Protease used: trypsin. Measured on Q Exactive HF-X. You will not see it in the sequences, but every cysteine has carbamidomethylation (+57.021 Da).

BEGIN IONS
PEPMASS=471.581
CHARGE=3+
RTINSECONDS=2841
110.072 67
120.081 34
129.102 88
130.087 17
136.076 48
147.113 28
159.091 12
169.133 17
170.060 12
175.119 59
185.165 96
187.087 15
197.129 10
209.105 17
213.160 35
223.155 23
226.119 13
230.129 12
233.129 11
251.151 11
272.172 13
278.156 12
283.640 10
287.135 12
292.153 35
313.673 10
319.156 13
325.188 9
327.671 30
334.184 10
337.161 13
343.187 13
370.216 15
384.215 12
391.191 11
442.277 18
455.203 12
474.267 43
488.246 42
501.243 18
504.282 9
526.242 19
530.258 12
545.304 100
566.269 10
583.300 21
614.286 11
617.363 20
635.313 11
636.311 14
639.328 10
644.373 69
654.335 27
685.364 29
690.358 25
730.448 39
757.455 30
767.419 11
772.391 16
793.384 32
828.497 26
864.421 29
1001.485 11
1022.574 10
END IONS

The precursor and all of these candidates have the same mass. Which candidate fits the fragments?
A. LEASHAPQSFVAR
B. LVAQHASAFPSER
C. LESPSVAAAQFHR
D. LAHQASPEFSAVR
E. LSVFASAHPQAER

Result: B, LVAQHASAFPSER. Totals of matched b and y ions: 1 for A, 9 for B, 2 for C, 1 for D and 1 for E.

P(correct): 99%
Peak identities: 110.07: immonium H | 120.08: immonium F | 175.12: y1 | 185.17: a2 | 213.16: b2 | 287.14: y2-17 | 337.16: AQH internal | 391.19: y3 | 488.25: y4 | 501.24: y9^2 | 635.31: y5 | 690.36: b7-17 | 793.38: y7 | 864.42: y8 | 1001.49: y9